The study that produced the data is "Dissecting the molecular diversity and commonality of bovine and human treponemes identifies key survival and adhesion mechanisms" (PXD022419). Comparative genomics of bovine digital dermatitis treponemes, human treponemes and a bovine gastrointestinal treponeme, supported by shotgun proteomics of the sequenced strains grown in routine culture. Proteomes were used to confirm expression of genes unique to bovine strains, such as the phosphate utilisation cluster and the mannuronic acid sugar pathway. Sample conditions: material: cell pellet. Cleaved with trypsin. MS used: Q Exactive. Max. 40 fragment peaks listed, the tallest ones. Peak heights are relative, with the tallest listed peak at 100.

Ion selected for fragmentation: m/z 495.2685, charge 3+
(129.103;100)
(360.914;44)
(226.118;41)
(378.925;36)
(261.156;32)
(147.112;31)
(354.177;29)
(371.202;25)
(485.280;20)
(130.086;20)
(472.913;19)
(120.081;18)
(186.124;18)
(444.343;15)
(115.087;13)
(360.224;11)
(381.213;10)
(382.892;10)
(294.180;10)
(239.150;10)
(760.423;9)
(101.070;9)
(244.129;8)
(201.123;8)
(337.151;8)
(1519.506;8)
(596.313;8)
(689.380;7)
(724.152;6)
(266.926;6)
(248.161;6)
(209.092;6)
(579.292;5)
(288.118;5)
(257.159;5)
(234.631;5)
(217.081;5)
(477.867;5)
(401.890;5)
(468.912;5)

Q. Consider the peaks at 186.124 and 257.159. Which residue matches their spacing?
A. The gap is 71.035, which matches alanine (A), residue mass 71.037.

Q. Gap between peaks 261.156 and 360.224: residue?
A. A difference of 99.068 is observed; it matches valine (V), residue mass 99.068.

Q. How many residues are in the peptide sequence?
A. The peptide is 14 residues long.

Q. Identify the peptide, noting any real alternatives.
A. GKANPQQATDLVNK
P(correct): 0.99
Next best: nothing close

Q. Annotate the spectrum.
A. 147.112 y1+ | 261.156 y2+ | 360.224 y3+ | 689.380 y6+ | 760.423 y7+ | 186.124 b2+ | 257.159 b3+ | 371.202 b4+ | 234.631 b5++ | 596.313 b6+ | 129.103 y1-H2O+ | 130.086 y1-NH3+ | 244.129 y2-NH3+ | 239.150 b3-H2O+ | 120.081 b3-H2O++ | 354.177 b4-NH3+ | 226.118 b5-NH3++ | 579.292 b6-NH3+ | 217.081 int(TD) | 288.118 int(ATD) | 101.070 imm Q

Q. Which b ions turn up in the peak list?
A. b2, b3, b4, b5 and b6.